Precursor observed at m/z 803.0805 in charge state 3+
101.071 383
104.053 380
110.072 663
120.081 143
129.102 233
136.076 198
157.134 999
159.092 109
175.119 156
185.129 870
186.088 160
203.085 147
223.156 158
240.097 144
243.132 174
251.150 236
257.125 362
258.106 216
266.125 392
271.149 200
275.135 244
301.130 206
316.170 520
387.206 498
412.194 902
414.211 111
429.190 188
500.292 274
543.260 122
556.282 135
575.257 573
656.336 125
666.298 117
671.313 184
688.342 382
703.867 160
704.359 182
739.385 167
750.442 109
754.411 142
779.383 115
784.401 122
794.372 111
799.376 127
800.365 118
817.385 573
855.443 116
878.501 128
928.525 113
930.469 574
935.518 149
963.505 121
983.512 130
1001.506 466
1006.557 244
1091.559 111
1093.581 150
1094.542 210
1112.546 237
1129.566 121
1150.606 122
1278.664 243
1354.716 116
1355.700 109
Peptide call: ALMAIIHQGASGQQALEIYHQQ [50%]; else ALMAIIHQGASGQQALELYHQQ [50%]
These differ only by I and L, which have the same mass.
Measured neutral mass: 2406.220 Da
Fragment assignments under the best match: imm Q (101.071); imm M (104.053); imm H (110.072); imm Y (136.076); a2 (157.134); b2 (185.129); QG internal (186.088); MA internal (203.085); IH-CO internal (223.156); LE internal (243.132); IH internal (251.150); y2-H2O (257.125); y2-NH3 (258.106); HQ internal (266.125); y2 (275.135); YH internal (301.130); b3 (316.170); b4 (387.206); y3 (412.194); YHQ internal (429.190); b5 (500.292); EIYH internal (543.260); y9-H2O²⁺ (556.282); y4 (575.257); y5-NH3 (671.313); y5 (688.342); b14²⁺ (703.867); b15²⁺ (739.385); y6-H2O (799.376); y6-NH3 (800.365); y6 (817.385); b8 (878.501); y7 (930.469); b9 (935.518); y8 (1001.506); b10 (1006.557); b11 (1093.581); y9-NH3 (1112.546); y9 (1129.566); b12 (1150.606); b13 (1278.664)

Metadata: Protein digestion was performed with trypsin. Instrument = Q Exactive.